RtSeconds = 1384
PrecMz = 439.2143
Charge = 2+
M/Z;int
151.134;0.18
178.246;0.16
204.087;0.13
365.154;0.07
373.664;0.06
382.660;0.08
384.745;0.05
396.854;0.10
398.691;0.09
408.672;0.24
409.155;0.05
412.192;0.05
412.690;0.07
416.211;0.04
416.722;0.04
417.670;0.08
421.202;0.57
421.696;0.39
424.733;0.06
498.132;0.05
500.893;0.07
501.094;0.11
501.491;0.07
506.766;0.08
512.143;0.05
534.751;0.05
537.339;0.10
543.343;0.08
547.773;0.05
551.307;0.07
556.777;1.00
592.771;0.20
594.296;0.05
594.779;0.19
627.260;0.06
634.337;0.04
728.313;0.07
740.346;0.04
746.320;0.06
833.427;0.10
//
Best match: ERMGANSL [0.60]
Precursor neutral mass: 876.414 Da
Interpreted peaks:
365.154  b7-NH3(2+)
373.664  b7(2+)
728.313  b7-H2O
746.320  b7

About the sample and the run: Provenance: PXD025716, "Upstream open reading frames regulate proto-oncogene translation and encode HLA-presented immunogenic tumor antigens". The sample under study is from Homo sapiens. Experimental condition: material: CD34-enriched hematopoietic progenitor cells from mobilized blood; clinical group: benign (no hematological malignancy); extract: HLA class I peptides (W6/32 immunoaffinity); method: nano-LC-MS/MS, Orbitrap Fusion Lumos, CID, positive. Prep note: protease digestion skipped. How were the ions fragmented? By CID.